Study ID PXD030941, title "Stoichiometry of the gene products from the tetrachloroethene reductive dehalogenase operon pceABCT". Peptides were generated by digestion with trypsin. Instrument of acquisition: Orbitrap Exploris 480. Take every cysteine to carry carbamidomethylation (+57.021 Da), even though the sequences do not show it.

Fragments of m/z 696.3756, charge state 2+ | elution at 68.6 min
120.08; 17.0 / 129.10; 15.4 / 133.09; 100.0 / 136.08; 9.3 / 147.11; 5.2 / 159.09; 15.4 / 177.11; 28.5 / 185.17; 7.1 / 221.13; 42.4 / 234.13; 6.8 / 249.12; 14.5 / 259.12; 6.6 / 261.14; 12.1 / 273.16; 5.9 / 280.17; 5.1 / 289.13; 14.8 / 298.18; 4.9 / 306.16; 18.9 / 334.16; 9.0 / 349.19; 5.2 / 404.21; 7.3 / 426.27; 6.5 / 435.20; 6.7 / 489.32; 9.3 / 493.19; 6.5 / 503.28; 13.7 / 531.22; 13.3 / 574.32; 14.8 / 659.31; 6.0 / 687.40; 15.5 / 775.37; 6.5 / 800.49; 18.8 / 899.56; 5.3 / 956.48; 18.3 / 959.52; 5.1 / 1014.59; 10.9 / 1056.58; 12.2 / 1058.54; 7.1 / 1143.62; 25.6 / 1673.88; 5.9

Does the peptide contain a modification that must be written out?
Negative.

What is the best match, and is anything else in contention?
- TFEDVLLAVQEK (99%)

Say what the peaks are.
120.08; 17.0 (immonium F) / 129.10; 15.4 (y1-H2O) / 133.09; 100.0 (n/a) / 136.08; 9.3 (n/a) / 147.11; 5.2 (y1) / 159.09; 15.4 (n/a) / 177.11; 28.5 (n/a) / 185.17; 7.1 (n/a) / 221.13; 42.4 (a2) / 234.13; 6.8 (n/a) / 249.12; 14.5 (b2) / 259.12; 6.6 (n/a) / 261.14; 12.1 (n/a) / 273.16; 5.9 (n/a) / 280.17; 5.1 (n/a) / 289.13; 14.8 (n/a) / 298.18; 4.9 (n/a) / 306.16; 18.9 (n/a) / 334.16; 9.0 (n/a) / 349.19; 5.2 (n/a) / 404.21; 7.3 (y3) / 426.27; 6.5 (n/a) / 435.20; 6.7 (n/a) / 489.32; 9.3 (n/a) / 493.19; 6.5 (b4) / 503.28; 13.7 (y4) / 531.22; 13.3 (n/a) / 574.32; 14.8 (y5) / 659.31; 6.0 (n/a) / 687.40; 15.5 (y6) / 775.37; 6.5 (n/a) / 800.49; 18.8 (y7) / 899.56; 5.3 (y8) / 956.48; 18.3 (n/a) / 959.52; 5.1 (n/a) / 1014.59; 10.9 (y9) / 1056.58; 12.2 (n/a) / 1058.54; 7.1 (n/a) / 1143.62; 25.6 (y10) / 1673.88; 5.9 (n/a)